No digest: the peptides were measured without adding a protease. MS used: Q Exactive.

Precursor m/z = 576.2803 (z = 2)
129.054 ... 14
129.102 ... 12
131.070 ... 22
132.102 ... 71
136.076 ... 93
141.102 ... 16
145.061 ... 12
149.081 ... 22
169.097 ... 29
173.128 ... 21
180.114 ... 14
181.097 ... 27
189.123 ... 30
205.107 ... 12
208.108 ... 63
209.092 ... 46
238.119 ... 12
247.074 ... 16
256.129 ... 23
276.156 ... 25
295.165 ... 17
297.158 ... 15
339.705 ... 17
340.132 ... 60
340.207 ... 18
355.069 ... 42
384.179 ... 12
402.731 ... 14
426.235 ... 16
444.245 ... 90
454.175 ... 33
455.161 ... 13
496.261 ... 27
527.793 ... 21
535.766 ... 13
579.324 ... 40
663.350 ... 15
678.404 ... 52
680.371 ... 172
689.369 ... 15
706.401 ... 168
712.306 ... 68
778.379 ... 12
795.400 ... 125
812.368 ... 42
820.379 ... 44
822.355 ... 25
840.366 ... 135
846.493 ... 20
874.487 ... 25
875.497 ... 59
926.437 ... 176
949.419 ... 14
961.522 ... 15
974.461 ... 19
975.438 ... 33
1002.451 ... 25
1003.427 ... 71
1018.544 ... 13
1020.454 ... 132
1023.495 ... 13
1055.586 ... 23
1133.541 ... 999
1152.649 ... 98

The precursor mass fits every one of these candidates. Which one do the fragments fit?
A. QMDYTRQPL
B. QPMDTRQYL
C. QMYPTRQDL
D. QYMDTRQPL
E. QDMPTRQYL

B
The b and y ion matches total 3 for A, 8 for B, 3 for C, 3 for D and 6 for E.

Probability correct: 99%
Peak annotations: 132.10: y1, 136.08: immonium Y, 208.11: b2-H2O, 209.09: b2-NH3, 295.17: y2, 340.13: b3-NH3, 454.18: b4-H2O, 455.16: b4-NH3, 579.32: y4, 663.35: y5-NH3, 680.37: y5, 712.31: b6-NH3, 778.38: y6-NH3, 795.40: y6, 840.37: b7-NH3, 926.44: y7, 1002.45: b8-H2O, 1003.43: b8-NH3, 1020.45: b8, 1023.50: y8